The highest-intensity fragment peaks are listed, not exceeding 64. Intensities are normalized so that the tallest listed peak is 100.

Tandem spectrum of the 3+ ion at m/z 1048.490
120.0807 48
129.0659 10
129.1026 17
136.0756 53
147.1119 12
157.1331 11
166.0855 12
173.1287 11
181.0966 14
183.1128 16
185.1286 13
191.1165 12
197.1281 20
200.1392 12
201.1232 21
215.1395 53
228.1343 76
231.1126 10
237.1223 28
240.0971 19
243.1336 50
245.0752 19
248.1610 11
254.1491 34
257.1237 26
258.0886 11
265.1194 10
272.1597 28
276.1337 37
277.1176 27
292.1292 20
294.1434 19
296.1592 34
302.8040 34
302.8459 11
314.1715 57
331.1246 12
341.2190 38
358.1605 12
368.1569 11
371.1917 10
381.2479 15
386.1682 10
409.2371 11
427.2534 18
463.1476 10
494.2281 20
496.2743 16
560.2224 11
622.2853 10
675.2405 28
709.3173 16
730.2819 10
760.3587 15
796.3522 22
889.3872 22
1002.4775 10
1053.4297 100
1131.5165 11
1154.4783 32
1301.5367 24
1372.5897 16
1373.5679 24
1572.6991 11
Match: EIALSMDELEQQLASLAFTPC[+57.0215]SSQDMTK, high, 99%
Modified residues: carbamidomethylation on C21 | Elemental formula: C132H215N33O49S3 | Theoretical neutral mass: 3142.4509 Da | Protein: Recombination-associated protein RdgC (rdgC, B4F2X9) | Protein's organism: Proteus mirabilis | Measured neutral mass: 3142.448 Da | Residues the ladder does not order: E1-I2, S5-D7, Q11-A14, S15-L16, P20-C21, D25-M26
What each peak is:
y1: 147.1119
y2: 248.1610
y4: 494.2281
y5: 622.2853
y6: 709.3173
y7: 796.3522
y9: 1053.4297
y10: 1154.4783
y11: 1301.5367
y12: 1372.5897
y14: 1572.6991
b2: 243.1336
b3: 314.1715
b4: 427.2534
b7: 760.3587
b8: 889.3872
b9: 1002.4775
b10: 1131.5165
y1-H2O: 129.1026
y3-H2O++: 181.0966
b3-H2O: 296.1592
b4-H2O: 409.2371
b5-H2O: 496.2743
a2: 215.1395
int IA-CO: 157.1331
int LS-CO: 173.1287
int LS-H2O: 183.1128
int IA: 185.1286
int LS: 201.1232
int DE: 245.0752
int ALS-H2O: 254.1491
int QQ: 257.1237
int PC[+57.0215]: 258.0886
int ALS: 272.1597
int SQD: 331.1246
int DEL: 358.1605
int EQQ-H2O: 368.1569
int LEQ: 371.1917
int EQQ: 386.1682
int SMDE: 463.1476
int PC[+57.0215]SSQD: 675.2405
imm F: 120.0807

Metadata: The study covers Candida albicans and Proteus mirabilis HI4320. Conditions of this sample: strain: HI4320; medium: KBM cell culture medium; treatment: none (unconditioned medium); time: 5 h. The digesting enzyme was trypsin. MS/MS acquired on Q Exactive HF.